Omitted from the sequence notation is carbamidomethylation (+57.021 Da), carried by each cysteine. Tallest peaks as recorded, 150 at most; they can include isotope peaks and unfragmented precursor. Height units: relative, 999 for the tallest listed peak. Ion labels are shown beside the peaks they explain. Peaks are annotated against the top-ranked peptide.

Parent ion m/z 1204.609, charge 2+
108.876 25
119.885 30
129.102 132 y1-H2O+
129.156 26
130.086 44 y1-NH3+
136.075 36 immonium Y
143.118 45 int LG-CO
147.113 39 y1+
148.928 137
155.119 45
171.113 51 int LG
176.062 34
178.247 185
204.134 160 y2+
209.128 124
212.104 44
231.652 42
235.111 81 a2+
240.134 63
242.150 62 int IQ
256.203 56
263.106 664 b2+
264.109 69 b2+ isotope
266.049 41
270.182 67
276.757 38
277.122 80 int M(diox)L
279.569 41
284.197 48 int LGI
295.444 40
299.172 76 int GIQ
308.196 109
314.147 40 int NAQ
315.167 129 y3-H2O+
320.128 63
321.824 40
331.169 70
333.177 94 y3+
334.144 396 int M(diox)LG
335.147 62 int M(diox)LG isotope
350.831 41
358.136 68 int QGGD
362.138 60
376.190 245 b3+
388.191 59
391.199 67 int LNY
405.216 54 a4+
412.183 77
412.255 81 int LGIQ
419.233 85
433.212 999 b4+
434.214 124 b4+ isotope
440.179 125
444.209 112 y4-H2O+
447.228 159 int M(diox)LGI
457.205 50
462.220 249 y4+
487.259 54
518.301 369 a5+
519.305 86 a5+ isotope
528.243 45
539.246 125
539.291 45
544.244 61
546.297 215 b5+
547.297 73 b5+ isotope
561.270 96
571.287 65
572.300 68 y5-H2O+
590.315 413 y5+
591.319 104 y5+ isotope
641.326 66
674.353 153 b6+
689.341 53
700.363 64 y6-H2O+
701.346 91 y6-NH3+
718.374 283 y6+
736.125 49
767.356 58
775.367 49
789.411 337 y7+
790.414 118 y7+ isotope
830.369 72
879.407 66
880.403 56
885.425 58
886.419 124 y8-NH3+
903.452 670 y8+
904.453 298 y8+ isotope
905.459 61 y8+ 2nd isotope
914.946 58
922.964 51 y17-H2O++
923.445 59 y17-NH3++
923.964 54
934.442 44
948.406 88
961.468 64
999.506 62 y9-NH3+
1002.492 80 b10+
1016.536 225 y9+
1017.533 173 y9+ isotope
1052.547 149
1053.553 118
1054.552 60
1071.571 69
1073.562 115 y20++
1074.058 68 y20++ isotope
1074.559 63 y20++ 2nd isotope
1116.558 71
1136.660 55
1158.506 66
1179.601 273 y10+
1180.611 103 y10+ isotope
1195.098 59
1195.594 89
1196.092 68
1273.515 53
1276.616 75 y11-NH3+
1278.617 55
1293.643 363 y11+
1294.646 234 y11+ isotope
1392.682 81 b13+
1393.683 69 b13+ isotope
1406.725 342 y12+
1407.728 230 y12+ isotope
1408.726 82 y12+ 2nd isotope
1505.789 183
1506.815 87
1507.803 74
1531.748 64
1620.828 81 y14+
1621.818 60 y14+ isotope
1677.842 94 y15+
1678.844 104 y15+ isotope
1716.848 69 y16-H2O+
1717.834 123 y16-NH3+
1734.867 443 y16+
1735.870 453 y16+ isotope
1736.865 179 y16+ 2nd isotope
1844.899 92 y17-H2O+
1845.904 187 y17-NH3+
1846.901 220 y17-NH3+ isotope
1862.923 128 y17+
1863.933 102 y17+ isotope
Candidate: VM(diox)LGIQGGDVLNYINAQKEEGK (confidence 90%)
Molecular formula: C103H170N28O36S
Calculated mass: 2407.2053 Da
Explained intensity: 75%
Backbone bonds with an ion: 19 of 21
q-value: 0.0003
Measured neutral mass: 2407.203 Da
Residues whose order the peaks leave open: V1-M2, D9-V10

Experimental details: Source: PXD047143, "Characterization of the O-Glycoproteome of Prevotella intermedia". Sampled organism(s): Prevotella intermedia ATCC 25611 = DSM 20706. Recorded for this sample: strain: ATCC 25611. Protein cleavage by trypsin. Instrument for these spectra: Orbitrap Fusion Lumos.